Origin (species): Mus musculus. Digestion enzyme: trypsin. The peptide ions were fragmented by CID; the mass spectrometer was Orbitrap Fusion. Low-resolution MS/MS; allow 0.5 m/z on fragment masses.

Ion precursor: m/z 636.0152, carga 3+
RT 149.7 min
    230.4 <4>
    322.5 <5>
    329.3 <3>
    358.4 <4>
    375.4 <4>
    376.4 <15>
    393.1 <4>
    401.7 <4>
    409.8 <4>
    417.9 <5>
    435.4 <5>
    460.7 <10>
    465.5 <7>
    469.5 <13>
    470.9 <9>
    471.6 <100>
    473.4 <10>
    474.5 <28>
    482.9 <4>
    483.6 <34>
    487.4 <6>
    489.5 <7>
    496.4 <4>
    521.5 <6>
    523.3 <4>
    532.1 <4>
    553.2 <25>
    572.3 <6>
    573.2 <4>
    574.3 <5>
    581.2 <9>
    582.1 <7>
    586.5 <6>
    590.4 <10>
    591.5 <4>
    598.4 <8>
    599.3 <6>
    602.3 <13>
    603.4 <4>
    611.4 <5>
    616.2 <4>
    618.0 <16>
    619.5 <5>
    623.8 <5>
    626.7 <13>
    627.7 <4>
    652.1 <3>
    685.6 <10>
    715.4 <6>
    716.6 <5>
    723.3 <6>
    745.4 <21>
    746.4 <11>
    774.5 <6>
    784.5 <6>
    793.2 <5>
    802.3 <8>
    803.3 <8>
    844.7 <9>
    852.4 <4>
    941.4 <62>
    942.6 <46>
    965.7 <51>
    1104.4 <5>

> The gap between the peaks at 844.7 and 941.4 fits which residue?
They sit 96.7 apart, and that matches proline (P) (residue mass 97.1).

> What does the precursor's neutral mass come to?
A neutral mass of 1905.024 Da follows from (m/z − 1.00728) × 3.

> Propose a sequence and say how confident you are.
LDK[TMT6plex]ESYPVFYLFR
Estimated confidence: firm, 99%

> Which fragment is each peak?
435.4 is y3 | 471.6 is y7++ | 474.5 is b6-H2O++ | 483.6 is b6++ | 553.2 is y8++ | 581.2 is b8++ or y4-NH3 | 586.5 is b3 | 598.4 is y4 | 715.4 is b4 | 745.4 is y5 | 746.4 is y5 iso1 | 802.3 is b5 | 844.7 is y6 | 941.4 is y7 | 942.6 is y7 iso1 | 965.7 is b6